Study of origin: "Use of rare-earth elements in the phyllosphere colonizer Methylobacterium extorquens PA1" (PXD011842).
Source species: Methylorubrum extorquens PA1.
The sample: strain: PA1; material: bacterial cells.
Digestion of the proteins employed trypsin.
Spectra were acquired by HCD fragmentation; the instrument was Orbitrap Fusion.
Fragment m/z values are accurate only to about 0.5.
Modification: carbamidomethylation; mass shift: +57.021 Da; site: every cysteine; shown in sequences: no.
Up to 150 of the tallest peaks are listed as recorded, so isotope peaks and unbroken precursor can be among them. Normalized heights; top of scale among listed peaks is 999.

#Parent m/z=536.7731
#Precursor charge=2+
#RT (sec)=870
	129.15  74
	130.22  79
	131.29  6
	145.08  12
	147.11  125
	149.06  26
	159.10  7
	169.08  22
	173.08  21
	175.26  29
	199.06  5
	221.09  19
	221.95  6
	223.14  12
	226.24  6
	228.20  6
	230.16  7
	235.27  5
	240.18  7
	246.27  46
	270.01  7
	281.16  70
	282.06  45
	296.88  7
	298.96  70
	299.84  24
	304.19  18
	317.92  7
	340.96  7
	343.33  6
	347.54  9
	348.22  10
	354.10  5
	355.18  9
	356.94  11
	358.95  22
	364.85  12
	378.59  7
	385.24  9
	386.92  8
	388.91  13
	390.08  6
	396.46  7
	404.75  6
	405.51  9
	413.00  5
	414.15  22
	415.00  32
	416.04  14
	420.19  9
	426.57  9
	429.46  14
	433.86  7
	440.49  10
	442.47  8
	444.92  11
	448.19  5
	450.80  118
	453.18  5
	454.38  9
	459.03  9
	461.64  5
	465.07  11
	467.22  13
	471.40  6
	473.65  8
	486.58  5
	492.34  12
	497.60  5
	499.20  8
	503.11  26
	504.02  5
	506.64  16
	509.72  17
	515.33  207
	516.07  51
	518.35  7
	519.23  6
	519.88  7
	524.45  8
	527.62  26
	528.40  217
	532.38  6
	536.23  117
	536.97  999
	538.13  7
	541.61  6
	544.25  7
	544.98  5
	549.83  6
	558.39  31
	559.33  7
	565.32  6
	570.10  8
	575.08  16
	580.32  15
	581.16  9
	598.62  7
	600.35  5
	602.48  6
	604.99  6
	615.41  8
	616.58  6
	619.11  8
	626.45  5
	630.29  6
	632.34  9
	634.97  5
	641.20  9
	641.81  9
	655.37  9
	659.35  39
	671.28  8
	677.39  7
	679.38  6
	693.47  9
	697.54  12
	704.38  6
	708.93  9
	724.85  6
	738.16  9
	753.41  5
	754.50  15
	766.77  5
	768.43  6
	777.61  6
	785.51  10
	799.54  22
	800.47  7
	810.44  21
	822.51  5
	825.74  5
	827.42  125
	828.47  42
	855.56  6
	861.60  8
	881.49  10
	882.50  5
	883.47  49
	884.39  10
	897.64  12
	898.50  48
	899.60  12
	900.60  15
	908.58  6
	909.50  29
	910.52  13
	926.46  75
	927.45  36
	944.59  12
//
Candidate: (+43.01)-EGGRDTPAVK, 0.85; or none of these, 0.15
Modifications: carbamylation on the N-terminus
Chemical formula: C43H73N15O17
Theoretical neutral mass: 1071.5309 Da
Mass error: +0.7 ppm
Bond coverage: 6 of 9
Neutral mass: 1071.532 Da
Residues the ladder does not order: G3-D5, P7-A8
Fragment annotation:
- y1-H2O, 129.15
- a1, 145.08
- y1, 147.11
- b1, 173.08
- b2, 230.16
- y2, 246.27
- y9++, 450.80
- y5, 515.33
- parent-H2O++, 527.62
- b5, 558.39
- b5 isotope, 559.33
- b6, 659.35
- y7-H2O, 768.43
- b8-NH3, 810.44
- b8, 827.42
- b8 isotope, 828.47
- y9-NH3, 883.47
- y9-NH3 isotope, 884.39
- a9, 898.50
- b9-NH3, 909.50
- b9-NH3 isotope, 910.52
- b9, 926.46
- b9 isotope, 927.45